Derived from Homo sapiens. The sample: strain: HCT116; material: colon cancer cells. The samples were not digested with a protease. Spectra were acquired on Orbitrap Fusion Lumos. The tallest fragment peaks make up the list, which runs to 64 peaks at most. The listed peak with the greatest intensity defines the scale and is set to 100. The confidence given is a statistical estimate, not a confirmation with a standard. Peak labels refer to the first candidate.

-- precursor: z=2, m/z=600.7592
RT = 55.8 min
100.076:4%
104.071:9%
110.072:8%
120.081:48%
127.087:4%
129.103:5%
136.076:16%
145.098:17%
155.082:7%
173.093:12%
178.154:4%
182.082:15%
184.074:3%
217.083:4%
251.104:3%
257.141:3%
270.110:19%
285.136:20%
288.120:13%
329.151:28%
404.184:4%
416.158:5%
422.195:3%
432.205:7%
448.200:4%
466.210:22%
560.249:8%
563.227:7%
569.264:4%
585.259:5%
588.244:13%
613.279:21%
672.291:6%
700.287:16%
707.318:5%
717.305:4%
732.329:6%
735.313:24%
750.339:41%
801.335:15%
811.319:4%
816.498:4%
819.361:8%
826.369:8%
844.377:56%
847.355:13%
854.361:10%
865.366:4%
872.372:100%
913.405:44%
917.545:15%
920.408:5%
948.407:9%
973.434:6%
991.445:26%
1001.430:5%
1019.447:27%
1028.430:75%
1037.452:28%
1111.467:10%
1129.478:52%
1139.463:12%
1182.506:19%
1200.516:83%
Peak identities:
- y1 +Y, 182.082
- y2 +F, 329.151
- y3 +H, 466.210
- y4 +F, 613.279
- y5 +H, 750.339
- y6 +Y, 913.405
- y7 +D, 1028.430
- y8 +T, 1129.478
- b2 +AT, 173.093
- b3 +D, 288.120
- b5 +YH, 588.244
- b6 +F, 735.313
- b7 +H, 872.372
- b8 +F, 1019.447
- y3-H2O, 448.200
- y8-H2O, 1111.467
- b2-H2O, 155.082
- b3-H2O, 270.110
- b6-H2O, 717.305
- b7-H2O, 854.361
- b8-H2O, 1001.430
- a2, 145.098
- a5, 560.249
- a6, 707.318
- a7, 844.377
- a8, 991.445
- p, 1200.516
- int. TD, 217.083
- int. HF-CO, 257.141
- int. HF, 285.136
- int. DYH, 416.158
- int. HFH, 422.195
- int. FHF, 432.205
- int. DYHF, 563.227
- int. HFHF, 569.264
- int. YHFH, 585.259
- H immonium, 110.072
- F immonium, 120.081
- Y immonium, 136.076
Suggested sequence: ATDYHFHFY (high, 99%)
Modified residues: none
Formula: C59H69N13O15
Calculated monoisotopic mass: 1199.5036 Da
Backbone bonds with an ion: 8 of 8
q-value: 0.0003
Organism: Homo sapiens
Precursor neutral mass: 1199.504 Da
Residues whose order the peaks leave open: none